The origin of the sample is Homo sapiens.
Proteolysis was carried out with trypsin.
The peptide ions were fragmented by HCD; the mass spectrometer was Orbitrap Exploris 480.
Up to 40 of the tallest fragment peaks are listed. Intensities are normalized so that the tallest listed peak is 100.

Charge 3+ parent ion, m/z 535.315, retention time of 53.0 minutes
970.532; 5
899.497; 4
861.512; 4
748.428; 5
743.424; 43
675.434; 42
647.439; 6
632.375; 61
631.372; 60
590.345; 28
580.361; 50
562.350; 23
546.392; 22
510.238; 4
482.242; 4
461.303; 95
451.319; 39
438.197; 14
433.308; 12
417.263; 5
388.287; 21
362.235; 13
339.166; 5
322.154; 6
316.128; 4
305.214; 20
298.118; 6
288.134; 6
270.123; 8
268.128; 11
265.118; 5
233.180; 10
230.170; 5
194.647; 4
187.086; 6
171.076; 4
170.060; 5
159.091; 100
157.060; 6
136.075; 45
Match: IK[+304.2071]EWYEK[+304.2071] 99%
Modifications: a TMTpro tag on K2 and a TMTpro tag on K7; Share of listed intensity explained: 52%; Bond coverage: 5 of 6; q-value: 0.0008; Protein: Keratin, type I cytoskeletal 10 (KRT10, P13645); Measured neutral mass: 1602.923 Da; Order not shown by the fragments: I1-K2
Annotation:
451.319  y1
580.361  y2
743.424  y3
546.392  b2
675.434  b3
861.512  b4
433.308  y1-H2O
562.350  y2-H2O
647.439  a3
288.134  internal EW-CO
298.118  internal EW-H2O
316.128  internal EW
748.428  internal K[+304.2071]EW
136.075  Y immonium
159.091  W immonium
305.214  intact tag